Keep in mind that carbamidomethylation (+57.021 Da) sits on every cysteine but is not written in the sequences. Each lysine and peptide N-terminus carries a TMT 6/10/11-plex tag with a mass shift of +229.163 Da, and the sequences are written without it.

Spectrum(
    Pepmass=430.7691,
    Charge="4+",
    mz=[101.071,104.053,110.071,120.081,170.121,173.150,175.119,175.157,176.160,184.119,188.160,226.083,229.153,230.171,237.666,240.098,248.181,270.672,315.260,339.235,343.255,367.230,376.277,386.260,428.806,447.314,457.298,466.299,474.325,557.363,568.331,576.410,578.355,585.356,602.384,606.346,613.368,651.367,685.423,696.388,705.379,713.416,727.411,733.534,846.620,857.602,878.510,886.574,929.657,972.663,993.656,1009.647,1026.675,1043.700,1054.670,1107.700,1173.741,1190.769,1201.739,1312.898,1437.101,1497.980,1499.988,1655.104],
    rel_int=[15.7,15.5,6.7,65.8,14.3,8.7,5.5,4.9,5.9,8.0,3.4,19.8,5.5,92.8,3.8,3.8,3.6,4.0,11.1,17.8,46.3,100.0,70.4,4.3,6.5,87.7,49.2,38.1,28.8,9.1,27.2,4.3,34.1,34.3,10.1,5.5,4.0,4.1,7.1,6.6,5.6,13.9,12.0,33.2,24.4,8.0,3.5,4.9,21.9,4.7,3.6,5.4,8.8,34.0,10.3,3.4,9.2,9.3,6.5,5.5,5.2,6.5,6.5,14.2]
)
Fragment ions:
104.053	M immonium
110.071	H immonium
120.081	F immonium
184.119	b1(2+)
230.171	intact tag
339.235	a1
367.230	b1
376.277	y1
466.299	b2
613.368	b3
727.411	b4
733.534	y2
846.620	y3
929.657	y4-CH4SO
993.656	y4
1043.700	y5-CH4SO
1107.700	y5
1190.769	y6-CH4SO
Peptide candidates:
1. HVFNM[Oxidation]LKK, probability 0.99
Modified residues: oxidation on M5
Chemical formula: C71[13C]12H137N16[15N]3O17S
Share of listed intensity explained: 49%
Backbone bonds with an ion: 7 of 7
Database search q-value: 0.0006
Order not fixed by the main ion series: none

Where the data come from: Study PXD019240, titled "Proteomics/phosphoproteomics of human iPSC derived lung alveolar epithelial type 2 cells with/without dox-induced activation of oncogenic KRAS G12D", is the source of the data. The specimen is from Homo sapiens. Conditions of this sample: strain: iPSC line with NKX2-1 GFP and SFTPC tdTomato reporters; material: iPSC-derived alveolar epithelial type 2 cells; genotype: doxycycline-inducible KRAS G12D in AAVS1; extract: whole proteome; tmt mix: doxycycline vs vehicle. Enzyme used for proteolysis: trypsin. Note that the instrument was Q Exactive HF-X. Multiply charged fragments may be listed at their singly charged m/z, since the data were charge-deconvoluted.